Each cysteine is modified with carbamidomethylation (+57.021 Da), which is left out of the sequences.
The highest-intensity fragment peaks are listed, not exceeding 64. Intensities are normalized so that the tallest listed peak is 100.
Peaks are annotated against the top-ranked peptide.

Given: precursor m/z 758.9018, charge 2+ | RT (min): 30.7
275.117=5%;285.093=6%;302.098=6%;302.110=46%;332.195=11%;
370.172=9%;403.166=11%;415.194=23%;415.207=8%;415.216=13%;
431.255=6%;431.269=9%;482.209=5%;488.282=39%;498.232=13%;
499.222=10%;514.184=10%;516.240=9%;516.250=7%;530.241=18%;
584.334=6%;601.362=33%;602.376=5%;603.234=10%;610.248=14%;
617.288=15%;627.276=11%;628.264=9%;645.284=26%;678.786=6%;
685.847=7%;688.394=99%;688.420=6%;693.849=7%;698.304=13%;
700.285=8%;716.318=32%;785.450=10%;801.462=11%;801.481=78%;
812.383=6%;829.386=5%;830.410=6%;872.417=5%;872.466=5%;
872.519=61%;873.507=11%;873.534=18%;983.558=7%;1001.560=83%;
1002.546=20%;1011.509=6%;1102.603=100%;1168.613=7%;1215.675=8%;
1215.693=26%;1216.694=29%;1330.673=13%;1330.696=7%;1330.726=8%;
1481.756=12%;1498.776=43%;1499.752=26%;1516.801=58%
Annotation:
- 302.110: b2
- 332.195: y3
- 415.194: b3
- 415.216: int ITEA
- 431.255: y4
- 488.282: y5
- 498.232: b4-H2O
- 516.250: b4
- 584.334: y6-NH3
- 601.362: y6
- 617.288: a5
- 627.276: b5-H2O
- 645.284: b5
- 688.394: y7
- 698.304: b6-H2O
- 716.318: b6
- 801.481: y8
- 872.519: y9
- 983.558: y10-H2O
- 1001.560: y10
- 1011.509: b9-H2O
- 1102.603: y11
- 1215.693: y12
- 1216.694: y12 isotope
- 1330.726: y13
- 1516.801: parent
Assignment: WDITEALSLGVNAK
Estimated probability: 99%
Mods: none
Calculated mass: 1515.7933 Da
Error: -2.8 ppm
Share of listed intensity explained: 68%
Backbone bonds with an ion: 11 of 13
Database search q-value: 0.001
Protein match: TonB-dependent receptor (CC_0210, Q9ABL7)
Organism: Caulobacter vibrioides
Precursor neutral mass: 1515.789 Da
Peptide ends: one end was not made by the enzyme
Residues the ladder does not order: N12-K14

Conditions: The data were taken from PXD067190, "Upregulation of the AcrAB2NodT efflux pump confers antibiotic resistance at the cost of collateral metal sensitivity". The specimen is from Caulobacter vibrioides. The study asks what physiological cost comes from constitutive upregulation of the AcrAB2NodT efflux pump in a Caulobacter vibrioides tipR deletion mutant, which is sensitive to copper and other transition metals. Whole-cell proteomes of exponential-phase cultures, treated with copper for one hour, were analysed by LC-MS/MS. Sample details: material: whole cells (total protein fraction). Digestion was done with trypsin. Acquired on timsTOF Pro.